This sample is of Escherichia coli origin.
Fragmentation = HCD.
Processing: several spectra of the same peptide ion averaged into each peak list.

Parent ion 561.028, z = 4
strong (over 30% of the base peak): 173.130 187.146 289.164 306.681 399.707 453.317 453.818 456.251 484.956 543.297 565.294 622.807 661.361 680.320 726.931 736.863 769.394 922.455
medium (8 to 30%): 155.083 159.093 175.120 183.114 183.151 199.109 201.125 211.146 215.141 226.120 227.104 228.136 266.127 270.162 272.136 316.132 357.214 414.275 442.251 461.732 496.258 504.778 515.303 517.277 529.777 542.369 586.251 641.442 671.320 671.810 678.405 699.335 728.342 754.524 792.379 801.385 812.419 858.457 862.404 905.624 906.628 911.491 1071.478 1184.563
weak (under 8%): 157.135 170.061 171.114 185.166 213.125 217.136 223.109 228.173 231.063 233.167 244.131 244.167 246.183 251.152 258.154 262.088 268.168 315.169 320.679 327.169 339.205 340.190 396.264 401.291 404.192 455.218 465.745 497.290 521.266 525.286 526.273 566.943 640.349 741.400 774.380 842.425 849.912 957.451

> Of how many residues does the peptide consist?
A total of 18 residues.

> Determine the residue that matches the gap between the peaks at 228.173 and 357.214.
A difference of 129.041 is observed; it matches glutamate (E), residue mass 129.043.

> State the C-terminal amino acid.
Arginine, written R.

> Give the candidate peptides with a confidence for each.
KVEWPELDDAQRQELDNR (confidence 0.99)

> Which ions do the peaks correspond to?
imm. W 159.093 | y1 175.120 | b2-17 211.146 | b2 228.173 | y2-17 272.136 | y2 289.164 | b5(2+) 320.679 | b3-18 339.205 | b3-17 340.190 | b3 357.214 | y3 404.192 | PELD internal 455.218 | y7(2+) 465.745 | a4 515.303 | y4 517.277 | y8-17(2+) 521.266 | b4-18 525.286 | b4-17 526.273 | y8(2+) 529.777 | b4 543.297 | y9(2+) 565.294 | y14(3+) 566.943 | y10(2+) 622.807 | b5 640.349 | y11-18(2+) 671.320 | y11-17(2+) 671.810 | y11(2+) 680.320 | y12(2+) 736.863 | a6 741.400 | b6 769.394 | y6 774.380 | y13-18(2+) 792.379 | y13(2+) 801.385 | y14(2+) 849.912

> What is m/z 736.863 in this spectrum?
The signal at m/z 736.863 corresponds to y12(2+), namely the last 12 residues (LDDAQRQELDNR), charge 2+.

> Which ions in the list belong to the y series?
y1, y2, y3, y4, y6, y7, y8, y9, y10, y11, y12, y13 and y14.

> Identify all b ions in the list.
b2, b3, b4, b5 and b6.